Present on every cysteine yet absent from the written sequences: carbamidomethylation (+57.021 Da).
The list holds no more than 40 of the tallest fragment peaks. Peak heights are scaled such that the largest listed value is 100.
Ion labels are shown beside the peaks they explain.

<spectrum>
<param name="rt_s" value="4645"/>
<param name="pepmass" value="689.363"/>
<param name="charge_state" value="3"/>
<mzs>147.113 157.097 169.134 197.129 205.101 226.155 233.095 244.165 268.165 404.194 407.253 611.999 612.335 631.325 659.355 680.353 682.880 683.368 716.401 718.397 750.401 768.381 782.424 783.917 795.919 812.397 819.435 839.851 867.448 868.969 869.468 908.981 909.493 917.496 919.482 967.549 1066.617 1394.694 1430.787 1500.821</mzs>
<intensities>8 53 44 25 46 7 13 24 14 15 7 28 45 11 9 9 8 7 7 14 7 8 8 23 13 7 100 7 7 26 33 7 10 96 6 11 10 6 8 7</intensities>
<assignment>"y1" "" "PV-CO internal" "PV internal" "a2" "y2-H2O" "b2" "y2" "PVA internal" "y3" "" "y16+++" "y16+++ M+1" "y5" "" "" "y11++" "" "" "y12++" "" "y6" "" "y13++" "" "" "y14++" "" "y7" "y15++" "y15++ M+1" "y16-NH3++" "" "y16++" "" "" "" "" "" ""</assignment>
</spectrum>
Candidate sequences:
* TMPVAMALLRDVHNLCPK, high, 99%
Modified residues: only the fixed ones; Theoretical neutral mass: 2065.0635 Da

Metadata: The sample was sourced from Homo sapiens. The protease here was trypsin. Fragmentation method: HCD.